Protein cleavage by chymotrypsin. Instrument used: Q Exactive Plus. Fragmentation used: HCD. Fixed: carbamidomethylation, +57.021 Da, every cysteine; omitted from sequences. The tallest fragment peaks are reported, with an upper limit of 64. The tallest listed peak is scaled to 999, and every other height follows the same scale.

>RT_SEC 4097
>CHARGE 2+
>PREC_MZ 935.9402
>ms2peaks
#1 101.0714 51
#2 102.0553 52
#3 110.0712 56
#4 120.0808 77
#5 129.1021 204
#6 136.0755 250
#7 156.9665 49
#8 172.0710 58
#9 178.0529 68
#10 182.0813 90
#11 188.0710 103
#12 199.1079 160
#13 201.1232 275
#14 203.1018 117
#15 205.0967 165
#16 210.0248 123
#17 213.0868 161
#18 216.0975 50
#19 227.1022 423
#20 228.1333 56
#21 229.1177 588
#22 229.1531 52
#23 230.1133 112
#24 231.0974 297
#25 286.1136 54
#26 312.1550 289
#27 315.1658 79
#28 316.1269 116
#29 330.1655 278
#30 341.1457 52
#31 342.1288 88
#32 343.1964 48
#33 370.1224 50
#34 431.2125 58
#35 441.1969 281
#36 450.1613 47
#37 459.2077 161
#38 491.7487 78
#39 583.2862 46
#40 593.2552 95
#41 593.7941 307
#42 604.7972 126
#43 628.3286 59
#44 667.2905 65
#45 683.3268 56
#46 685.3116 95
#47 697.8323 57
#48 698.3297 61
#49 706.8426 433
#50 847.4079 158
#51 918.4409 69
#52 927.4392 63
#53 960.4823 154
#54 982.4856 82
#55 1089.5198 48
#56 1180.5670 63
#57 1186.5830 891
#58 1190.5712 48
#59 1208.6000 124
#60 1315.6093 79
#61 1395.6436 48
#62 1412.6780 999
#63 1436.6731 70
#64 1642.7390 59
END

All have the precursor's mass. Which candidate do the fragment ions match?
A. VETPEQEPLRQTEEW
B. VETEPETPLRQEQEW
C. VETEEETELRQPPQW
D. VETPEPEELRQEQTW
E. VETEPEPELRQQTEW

The peptide is VETEPEPELRQQTEW (E).

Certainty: 0.99
Annotated peaks:
immonium Q	101.0714
immonium E	102.0553
internal EP-28	199.1079
a2	201.1232
internal ET-28	203.1018
y1	205.0967
internal ET-18	213.0868
internal EP	227.1022
b2	229.1177
internal QT	230.1133
internal ET	231.0974
b3-18	312.1550
y2-18	316.1269
b3	330.1655
a4	431.2125
b4-18	441.1969
b4	459.2077
y9^2	593.7941
b6-18	667.2905
b6	685.3116
y11-18^2	697.8323
y11-17^2	698.3297
y11^2	706.8426
y6	847.4079
p-17^2	927.4392
y7	960.4823
y8	1089.5198
b10	1180.5670
y9	1186.5830
y10	1315.6093
y11-17	1395.6436
y11	1412.6780
b12	1436.6731
y13	1642.7390